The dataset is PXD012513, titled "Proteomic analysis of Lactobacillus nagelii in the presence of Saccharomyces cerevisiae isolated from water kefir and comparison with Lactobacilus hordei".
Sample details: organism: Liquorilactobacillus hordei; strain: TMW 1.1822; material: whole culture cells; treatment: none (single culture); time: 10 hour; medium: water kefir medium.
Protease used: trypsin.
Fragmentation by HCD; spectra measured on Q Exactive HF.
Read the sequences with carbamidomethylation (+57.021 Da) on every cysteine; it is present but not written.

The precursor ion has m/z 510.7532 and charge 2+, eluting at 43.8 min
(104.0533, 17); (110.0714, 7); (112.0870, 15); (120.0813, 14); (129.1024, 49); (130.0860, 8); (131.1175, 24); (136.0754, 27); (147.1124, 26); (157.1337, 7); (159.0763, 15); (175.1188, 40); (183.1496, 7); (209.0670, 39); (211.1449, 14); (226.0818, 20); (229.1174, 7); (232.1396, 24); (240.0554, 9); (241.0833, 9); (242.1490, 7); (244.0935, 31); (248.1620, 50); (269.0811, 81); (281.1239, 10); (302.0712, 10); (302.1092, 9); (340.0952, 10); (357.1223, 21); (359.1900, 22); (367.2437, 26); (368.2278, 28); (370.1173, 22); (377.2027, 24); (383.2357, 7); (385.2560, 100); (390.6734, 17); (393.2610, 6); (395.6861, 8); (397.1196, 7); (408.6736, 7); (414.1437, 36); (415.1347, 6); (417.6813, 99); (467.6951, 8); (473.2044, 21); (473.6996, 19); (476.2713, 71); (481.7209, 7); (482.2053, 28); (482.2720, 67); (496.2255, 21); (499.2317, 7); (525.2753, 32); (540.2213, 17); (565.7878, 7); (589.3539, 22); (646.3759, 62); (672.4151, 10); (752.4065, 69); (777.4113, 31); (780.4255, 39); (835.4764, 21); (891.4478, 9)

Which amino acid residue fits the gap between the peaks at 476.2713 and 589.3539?
Difference 113.0826, in line with leucine or isoleucine (L/I) (residue mass 113.0841).

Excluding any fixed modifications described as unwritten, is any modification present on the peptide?
No, none.

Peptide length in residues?
The peptide is 9 residues long.

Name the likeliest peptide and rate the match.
{"ENMGIVETK": 0.99}

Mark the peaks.
mz,ion
104.0533,imm(M)
129.1024,y1-18
130.0860,y1-17
147.1124,y1
226.0818,b2-18
244.0935,b2
248.1620,y2
357.1223,b3-18
359.1900,y3-18
377.2027,y3
414.1437,b4-18
476.2713,y4
589.3539,y5
646.3759,y6
777.4113,y7

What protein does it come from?
3-hydroxyacyl-[acyl-carrier-protein] dehydratase FabZ (fabZ, A0A3S6QN14, Liquorilactobacillus hordei), residues 116 to 124.

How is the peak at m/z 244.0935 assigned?
m/z 244.0935 represents b2, namely the first 2 residues (EN), charge 1+.

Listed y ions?
y1, y2, y3, y4, y5, y6 and y7.